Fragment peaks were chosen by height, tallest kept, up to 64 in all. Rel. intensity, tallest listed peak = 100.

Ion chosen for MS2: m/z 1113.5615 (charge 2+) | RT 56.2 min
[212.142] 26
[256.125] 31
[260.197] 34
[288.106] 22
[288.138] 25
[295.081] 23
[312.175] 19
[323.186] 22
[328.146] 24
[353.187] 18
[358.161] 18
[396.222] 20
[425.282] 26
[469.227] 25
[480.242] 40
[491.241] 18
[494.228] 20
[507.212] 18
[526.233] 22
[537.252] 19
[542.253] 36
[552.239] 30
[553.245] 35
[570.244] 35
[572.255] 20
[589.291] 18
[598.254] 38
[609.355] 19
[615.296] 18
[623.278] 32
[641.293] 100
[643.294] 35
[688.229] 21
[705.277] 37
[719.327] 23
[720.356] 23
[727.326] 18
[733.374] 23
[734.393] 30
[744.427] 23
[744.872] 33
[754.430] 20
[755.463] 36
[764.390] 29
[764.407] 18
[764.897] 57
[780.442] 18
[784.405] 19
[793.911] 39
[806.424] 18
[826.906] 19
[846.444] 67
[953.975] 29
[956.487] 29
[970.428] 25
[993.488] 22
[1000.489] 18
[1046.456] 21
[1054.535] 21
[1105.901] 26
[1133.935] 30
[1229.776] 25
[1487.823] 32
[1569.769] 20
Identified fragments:
- y2+, 260.197
- y7+, 755.463
- y9+, 993.488
- y14++, 744.872
- y19++, 956.487
- b7+, 570.244
- b8+, 641.293
- y15-H3PO4+, 1487.823
- y15-H3PO4++, 744.427
- y15-H2O++, 784.405
- b7-H2O+, 552.239
- b8-H2O+, 623.278
- a7+, 542.253
- internal APS, 256.125
- internal PPDGL, 480.242
- internal PDLGLL, 609.355
Peptide call: ADGAPSAAPPDGLLAS(+79.97)PDLGLLK (good)
PTMs: phosphorylation on S16 | Formula: C95H157N24O35P | Intensity explained: 31% | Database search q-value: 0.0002 | Protein's organism: Homo sapiens | Neutral mass: 2225.108 Da

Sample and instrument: Derived from Homo sapiens. The sample was digested using trypsin. The mass spectrometer was autoflex.